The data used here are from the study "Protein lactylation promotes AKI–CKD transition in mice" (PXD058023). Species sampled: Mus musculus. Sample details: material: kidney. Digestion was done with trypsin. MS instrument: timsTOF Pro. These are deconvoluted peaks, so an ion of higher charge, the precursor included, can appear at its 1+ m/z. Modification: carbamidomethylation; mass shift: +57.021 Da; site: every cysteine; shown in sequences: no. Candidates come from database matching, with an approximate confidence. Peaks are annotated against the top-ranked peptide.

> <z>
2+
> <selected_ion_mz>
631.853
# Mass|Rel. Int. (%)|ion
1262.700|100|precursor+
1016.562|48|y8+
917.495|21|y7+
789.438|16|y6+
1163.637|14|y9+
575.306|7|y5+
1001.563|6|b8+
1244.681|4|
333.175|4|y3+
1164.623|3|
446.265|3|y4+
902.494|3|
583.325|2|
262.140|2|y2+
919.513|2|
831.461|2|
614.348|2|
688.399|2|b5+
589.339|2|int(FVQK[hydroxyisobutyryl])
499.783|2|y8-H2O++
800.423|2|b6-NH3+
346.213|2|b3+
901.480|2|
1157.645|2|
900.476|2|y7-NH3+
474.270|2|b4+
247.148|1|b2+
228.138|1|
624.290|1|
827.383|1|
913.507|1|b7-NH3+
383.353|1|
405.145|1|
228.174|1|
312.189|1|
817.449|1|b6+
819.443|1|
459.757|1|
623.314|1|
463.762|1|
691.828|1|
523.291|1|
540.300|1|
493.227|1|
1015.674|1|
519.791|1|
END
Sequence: VFVQK[hydroxyisobutyryl]EIADK
ID confidence: 90%
Also possible: none close
Mods: hydroxyisobutyrylation on K5 | Explained intensity: 85% | Protein's organism: Mus musculus | Residues whose order the peaks leave open: D9-K10